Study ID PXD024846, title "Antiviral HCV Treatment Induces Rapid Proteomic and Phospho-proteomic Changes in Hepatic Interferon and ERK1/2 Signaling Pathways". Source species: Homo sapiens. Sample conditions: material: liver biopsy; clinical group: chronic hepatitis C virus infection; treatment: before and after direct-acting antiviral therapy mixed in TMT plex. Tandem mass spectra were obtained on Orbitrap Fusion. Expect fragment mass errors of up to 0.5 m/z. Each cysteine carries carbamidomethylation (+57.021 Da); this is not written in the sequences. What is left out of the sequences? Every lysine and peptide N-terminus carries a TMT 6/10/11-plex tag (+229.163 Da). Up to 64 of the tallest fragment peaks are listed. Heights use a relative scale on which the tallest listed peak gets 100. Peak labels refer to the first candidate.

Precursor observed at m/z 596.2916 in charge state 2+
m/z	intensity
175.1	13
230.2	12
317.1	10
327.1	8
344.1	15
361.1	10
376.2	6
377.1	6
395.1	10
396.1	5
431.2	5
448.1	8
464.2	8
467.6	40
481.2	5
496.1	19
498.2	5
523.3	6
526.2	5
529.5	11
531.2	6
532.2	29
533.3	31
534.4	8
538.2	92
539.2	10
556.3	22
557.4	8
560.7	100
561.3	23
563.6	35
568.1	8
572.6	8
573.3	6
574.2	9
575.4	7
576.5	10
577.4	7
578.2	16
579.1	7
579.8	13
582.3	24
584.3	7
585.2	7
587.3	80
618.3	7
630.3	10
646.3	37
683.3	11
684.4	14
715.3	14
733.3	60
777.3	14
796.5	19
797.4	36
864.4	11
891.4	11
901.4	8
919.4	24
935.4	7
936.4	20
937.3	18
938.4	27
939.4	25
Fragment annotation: y1 = 175.1 | y2 = 361.1 | y3 = 448.1 | y4 = 561.3 | b1 = 317.1 | b2 = 464.2 | y2-NH3 = 344.1 | y3-NH3 = 431.2 | y5-H3PO4 = 630.3 | y6-H3PO4 = 777.3 | b3-H3PO4 = 533.3 | b4-H3PO4 = 646.3 | b5-H3PO4 = 733.3 | b6-H3PO4 = 919.4 | precursor-H2O++ = 587.3 | b3-H3PO4 isotope = 534.4
Best match: SFS[Phospho]LSWR [almost certain, 98%]
Mods: phosphorylation on S3
Formula: C49[13C]4H80N12[15N]O16P
Calculated mass: 1190.5688 Da
Error: -0.1 ppm
Share of listed intensity explained: 31%
Organism: Homo sapiens
Precursor neutral mass: 1190.569 Da
Stretches of unproven order: none